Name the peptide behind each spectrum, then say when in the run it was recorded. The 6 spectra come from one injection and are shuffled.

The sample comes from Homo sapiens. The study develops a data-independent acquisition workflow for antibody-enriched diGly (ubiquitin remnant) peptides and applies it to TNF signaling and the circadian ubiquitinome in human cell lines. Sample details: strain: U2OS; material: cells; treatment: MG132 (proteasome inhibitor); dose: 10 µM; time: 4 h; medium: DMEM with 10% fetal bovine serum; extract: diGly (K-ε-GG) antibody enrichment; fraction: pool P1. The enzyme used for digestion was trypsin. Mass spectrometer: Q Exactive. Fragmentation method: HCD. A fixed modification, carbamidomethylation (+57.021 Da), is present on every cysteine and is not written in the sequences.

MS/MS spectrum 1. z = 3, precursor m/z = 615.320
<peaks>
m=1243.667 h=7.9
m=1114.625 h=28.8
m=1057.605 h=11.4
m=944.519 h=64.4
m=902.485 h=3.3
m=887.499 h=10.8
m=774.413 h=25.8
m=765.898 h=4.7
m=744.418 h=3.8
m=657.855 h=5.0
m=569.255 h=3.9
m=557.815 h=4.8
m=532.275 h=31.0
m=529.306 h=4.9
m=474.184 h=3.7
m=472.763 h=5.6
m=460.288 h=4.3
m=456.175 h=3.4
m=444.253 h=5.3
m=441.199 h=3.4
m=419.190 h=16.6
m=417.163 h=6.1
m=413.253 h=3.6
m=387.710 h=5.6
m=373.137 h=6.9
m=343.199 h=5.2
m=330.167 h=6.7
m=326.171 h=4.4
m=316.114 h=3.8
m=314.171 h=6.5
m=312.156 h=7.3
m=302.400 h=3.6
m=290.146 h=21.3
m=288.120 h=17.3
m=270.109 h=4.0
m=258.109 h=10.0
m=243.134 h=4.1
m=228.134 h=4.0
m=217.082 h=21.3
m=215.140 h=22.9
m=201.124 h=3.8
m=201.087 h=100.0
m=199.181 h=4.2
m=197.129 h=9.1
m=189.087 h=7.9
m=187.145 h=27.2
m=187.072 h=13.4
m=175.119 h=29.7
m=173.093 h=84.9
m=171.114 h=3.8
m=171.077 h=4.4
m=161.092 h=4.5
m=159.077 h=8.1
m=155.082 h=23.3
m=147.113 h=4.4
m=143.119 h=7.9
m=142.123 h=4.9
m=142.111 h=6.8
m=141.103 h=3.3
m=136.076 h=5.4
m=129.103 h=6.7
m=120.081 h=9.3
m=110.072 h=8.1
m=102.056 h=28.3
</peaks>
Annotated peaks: 175.119 y(1), 290.146 y(2), 419.190 y(3), 532.275 y(4), 774.413 y(5), 387.710 y(5)++, 887.499 y(6), 444.253 y(6)++, 944.519 y(7), 472.763 y(7)++, 1057.605 y(8), 529.306 y(8)++, 1114.625 y(9), 557.815 y(9)++, 1243.667 y(10), 657.855 y(11)++, 765.898 y(13)++, 201.087 b(2), 314.171 b(3), 173.093 a(2), 143.119 internal-GL-CO, 159.077 internal-DA-CO, 171.114 internal-GL, 187.072 internal-DA, 187.145 internal-IT-CO, 189.087 internal-TD-CO, 197.129 internal-IT-H2O, 215.140 internal-IT, 217.082 internal-TD, 228.134 internal-GLG, 243.134 internal-EI, 258.109 internal-AEG, 270.109 internal-TDA-H2O, 288.120 internal-TDA, 312.156 internal-ITD-H2O, 316.114 internal-DAE, 330.167 internal-ITD, 373.137 internal-DAEG, 413.253 internal-GLK[GG], 417.163 internal-TDAE, 102.056 immonium E
Ranking:
* AEITDAEGLGLK[GG]LEDR	99%
tR = 70.9 min

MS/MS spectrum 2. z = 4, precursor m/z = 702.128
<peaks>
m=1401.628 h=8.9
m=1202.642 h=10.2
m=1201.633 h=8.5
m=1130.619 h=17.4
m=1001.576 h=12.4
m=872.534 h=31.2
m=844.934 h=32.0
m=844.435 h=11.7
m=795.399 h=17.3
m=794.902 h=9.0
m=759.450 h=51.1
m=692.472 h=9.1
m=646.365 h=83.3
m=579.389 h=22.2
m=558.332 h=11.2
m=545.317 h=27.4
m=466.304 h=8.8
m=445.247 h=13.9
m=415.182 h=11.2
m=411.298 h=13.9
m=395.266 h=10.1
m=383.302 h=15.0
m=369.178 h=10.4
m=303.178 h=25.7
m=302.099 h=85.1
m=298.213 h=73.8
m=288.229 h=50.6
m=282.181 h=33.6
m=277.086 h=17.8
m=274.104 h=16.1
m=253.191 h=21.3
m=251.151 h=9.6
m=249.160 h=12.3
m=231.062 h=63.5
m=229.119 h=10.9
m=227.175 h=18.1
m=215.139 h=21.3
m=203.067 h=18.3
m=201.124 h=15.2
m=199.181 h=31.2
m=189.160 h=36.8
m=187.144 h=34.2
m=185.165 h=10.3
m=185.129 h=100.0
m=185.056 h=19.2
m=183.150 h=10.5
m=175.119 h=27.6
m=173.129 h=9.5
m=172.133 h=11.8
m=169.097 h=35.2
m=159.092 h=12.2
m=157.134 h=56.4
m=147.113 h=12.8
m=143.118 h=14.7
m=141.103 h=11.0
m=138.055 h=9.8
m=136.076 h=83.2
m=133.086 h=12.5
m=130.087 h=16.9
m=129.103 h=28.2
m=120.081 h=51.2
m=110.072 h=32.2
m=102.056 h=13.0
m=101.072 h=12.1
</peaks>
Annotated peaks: 175.119 y(1), 303.178 y(2), 545.317 y(3), 646.365 y(4), 759.450 y(5), 872.534 y(6), 1001.576 y(7), 1130.619 y(8), 185.129 b(2), 298.213 b(3), 411.298 b(4), 579.389 b(6), 692.472 b(7), 157.134 a(2), 383.302 a(4), 282.181 internal-LPA, 395.266 internal-ALLP, 445.247 internal-PAIY, 558.332 internal-PAIYL, 101.072 immonium Q, 102.056 immonium E, 136.076 immonium Y
Ranking:
* LALLPAIYLM[Oxidation]ENVAM[Oxidation]EELITK[GG]QR	99%
tR = 94.6 min

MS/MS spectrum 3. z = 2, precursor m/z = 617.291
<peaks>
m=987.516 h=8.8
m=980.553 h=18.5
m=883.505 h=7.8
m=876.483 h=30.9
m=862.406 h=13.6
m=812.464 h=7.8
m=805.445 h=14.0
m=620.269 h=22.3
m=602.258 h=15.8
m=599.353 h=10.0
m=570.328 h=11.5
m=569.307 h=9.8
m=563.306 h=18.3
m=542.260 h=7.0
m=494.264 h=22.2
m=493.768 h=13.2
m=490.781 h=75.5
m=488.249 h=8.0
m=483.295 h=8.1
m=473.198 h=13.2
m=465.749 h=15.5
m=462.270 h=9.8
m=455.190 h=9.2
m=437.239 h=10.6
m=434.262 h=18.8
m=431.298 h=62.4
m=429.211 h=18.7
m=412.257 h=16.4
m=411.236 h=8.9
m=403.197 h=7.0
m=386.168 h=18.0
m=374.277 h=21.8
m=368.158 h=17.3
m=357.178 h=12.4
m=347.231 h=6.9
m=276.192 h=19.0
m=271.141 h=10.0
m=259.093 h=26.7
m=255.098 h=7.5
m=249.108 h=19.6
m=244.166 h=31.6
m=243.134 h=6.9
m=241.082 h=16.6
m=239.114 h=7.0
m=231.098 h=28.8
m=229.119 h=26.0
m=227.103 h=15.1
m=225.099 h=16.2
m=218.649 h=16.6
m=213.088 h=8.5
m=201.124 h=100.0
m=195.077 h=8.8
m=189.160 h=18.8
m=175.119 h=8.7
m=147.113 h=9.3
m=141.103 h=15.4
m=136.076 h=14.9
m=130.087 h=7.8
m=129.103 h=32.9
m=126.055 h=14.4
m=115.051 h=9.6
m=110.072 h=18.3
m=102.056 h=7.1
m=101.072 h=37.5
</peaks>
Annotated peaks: 249.108 y(2), 386.168 y(3), 473.198 y(4), 620.269 y(5), 862.406 y(6), 488.249 y(7)++, 259.093 b(2), 368.158 y(3)-H2O, 455.190 y(4)-H2O, 602.258 y(5)-H2O, 241.082 b(2)-H2O, 102.056 a(1), 231.098 a(2), 110.072 immonium H
Ranking:
* EEIK[GG]FSHTE	99%
tR = 27.6 min

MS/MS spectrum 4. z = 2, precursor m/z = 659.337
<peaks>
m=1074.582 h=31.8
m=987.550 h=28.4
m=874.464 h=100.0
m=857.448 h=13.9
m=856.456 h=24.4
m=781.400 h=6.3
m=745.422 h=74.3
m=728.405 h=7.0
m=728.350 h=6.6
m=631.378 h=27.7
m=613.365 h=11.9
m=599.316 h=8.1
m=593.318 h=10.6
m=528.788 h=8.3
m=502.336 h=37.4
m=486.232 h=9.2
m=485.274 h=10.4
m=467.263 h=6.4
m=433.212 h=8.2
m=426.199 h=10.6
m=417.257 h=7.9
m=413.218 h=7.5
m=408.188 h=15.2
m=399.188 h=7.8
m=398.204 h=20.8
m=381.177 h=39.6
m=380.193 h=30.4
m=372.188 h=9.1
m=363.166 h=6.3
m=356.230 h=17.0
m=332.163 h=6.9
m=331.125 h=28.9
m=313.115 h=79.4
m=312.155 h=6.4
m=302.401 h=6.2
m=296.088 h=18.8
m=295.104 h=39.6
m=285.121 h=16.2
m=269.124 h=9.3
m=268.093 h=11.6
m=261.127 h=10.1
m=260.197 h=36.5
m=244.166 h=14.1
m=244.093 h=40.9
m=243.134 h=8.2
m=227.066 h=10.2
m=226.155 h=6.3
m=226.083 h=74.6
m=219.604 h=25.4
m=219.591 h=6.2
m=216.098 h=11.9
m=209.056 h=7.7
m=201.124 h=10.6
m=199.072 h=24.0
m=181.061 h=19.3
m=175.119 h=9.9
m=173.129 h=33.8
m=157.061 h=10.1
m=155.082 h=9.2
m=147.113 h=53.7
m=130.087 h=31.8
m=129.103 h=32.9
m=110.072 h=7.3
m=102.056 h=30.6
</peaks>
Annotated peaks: 147.113 y(1), 260.197 y(2), 502.336 y(3), 631.378 y(4), 745.422 y(5), 874.464 y(6), 987.550 y(7), 1074.582 y(8), 244.093 b(2), 331.125 b(3), 129.103 y(1)-H2O, 130.087 y(1)-NH3, 613.365 y(4)-H2O, 856.456 y(6)-H2O, 485.274 y(7)-H2O++, 528.788 y(8)-H2O++, 226.083 b(2)-H2O, 227.066 b(2)-NH3, 313.115 b(3)-H2O, 426.199 b(4)-H2O, 102.056 a(1), 216.098 a(2), 173.129 internal-SL-CO, 201.124 internal-SL, 243.134 internal-LE, 356.230 internal-K[GG]L, 372.188 internal-EK[GG], 486.232 internal-NEK[GG], 599.316 internal-NEK[GG]L
Ranking:
* ENSLENEK[GG]LK	99%
tR = 22.9 min

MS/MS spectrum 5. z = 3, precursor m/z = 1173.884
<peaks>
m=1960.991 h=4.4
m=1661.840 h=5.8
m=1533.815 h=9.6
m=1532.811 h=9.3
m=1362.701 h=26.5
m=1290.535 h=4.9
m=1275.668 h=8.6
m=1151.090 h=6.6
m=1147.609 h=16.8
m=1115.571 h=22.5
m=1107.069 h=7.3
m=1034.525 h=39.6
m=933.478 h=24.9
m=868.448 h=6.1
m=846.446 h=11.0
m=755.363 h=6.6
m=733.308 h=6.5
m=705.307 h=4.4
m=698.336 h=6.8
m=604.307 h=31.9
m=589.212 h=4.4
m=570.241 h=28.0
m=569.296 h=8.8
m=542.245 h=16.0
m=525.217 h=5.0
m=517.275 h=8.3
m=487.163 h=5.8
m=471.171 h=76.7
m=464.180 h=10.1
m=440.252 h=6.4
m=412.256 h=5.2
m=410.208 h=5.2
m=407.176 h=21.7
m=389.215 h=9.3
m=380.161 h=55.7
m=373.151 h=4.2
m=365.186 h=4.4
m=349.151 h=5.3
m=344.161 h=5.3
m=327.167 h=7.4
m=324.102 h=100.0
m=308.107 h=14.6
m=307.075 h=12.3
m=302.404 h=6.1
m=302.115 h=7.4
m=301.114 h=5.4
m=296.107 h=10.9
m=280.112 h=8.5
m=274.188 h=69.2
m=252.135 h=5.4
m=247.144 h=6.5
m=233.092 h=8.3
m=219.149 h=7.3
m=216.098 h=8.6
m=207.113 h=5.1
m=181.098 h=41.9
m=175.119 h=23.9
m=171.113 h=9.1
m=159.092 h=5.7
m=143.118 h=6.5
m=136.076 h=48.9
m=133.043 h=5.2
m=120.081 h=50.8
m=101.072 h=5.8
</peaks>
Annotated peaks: 175.119 y(1), 274.188 y(2), 389.215 y(3), 517.275 y(4), 604.307 y(5), 846.446 y(6), 933.478 y(7), 1034.525 y(8), 1147.609 y(9), 1275.668 y(10), 1362.701 y(11), 1532.811 y(13), 1661.840 y(14), 1960.991 y(17), 1115.571 y(20)++, 1151.090 y(21)++, 324.102 b(2), 471.171 b(3), 570.241 b(4), 733.308 b(5), 1290.535 b(10), 296.107 a(2), 542.245 a(4), 705.307 a(5), 143.118 internal-GL-CO, 171.113 internal-GL, 216.098 internal-SQ, 219.149 internal-FV-CO, 247.144 internal-FV, 280.112 internal-CF-CO, 301.114 internal-GQD, 302.115 internal-DW, 308.107 internal-CF, 327.167 internal-PTAG, 349.151 internal-YGQ, 373.151 internal-DWA, 407.176 internal-CFV, 410.208 internal-FVY, 440.252 internal-PTAGL, 464.180 internal-YGQD, 569.296 internal-PTAGLE, 101.072 immonium Q, 120.081 immonium F, 133.043 immonium C(cam), 136.076 immonium Y, 159.092 immonium W, 1533.815 y(13) isotope
Ranking:
* YCFVYGQDWAPTAGLEEGISQITSK[GG]SQDVR	99%
tR = 89.5 min

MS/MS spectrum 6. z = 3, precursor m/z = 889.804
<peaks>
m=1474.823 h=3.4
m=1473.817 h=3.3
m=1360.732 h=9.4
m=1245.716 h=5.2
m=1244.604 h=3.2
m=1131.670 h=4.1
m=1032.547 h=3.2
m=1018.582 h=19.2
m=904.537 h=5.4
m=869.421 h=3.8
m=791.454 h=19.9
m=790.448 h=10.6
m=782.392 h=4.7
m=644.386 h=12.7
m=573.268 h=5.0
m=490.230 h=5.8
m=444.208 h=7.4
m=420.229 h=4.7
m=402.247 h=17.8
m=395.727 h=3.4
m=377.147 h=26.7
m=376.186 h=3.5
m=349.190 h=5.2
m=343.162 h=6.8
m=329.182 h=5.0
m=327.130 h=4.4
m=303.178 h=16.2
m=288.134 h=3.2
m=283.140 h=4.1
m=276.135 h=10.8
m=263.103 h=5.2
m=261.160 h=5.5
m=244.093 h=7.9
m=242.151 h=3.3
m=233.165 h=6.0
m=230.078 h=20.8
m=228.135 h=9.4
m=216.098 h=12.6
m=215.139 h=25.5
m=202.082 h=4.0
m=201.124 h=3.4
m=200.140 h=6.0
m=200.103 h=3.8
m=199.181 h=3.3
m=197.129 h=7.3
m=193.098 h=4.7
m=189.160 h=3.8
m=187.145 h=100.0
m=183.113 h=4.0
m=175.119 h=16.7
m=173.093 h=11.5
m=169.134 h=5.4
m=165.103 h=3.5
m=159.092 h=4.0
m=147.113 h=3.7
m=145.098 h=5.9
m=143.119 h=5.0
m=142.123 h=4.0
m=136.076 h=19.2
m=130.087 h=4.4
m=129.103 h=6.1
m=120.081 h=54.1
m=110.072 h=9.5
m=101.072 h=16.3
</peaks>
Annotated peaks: 175.119 y(1), 303.178 y(2), 402.247 y(3), 644.386 y(4), 791.454 y(5), 904.537 y(6), 1018.582 y(7), 1131.670 y(8), 1245.716 y(9), 1360.732 y(10), 1473.817 y(11), 215.139 b(2), 329.182 b(3), 444.208 b(4), 197.129 b(2)-H2O, 573.268 b(5)-H2O, 187.145 a(2), 200.140 internal-IN-CO, 202.082 internal-ND-CO, 216.098 internal-QS, 228.135 internal-IN, 230.078 internal-ND, 233.165 internal-FL-CO, 242.151 internal-QI, 261.160 internal-FL, 263.103 internal-DF, 276.135 internal-FQ, 343.162 internal-IND, 376.186 internal-DFL, 377.147 internal-NDF, 490.230 internal-INDF, 101.072 immonium Q, 120.081 immonium F, 1474.823 y(11) isotope
Ranking:
* TINDFLFQSQIDNINLFK[GG]VQR	99%
tR = 93.4 min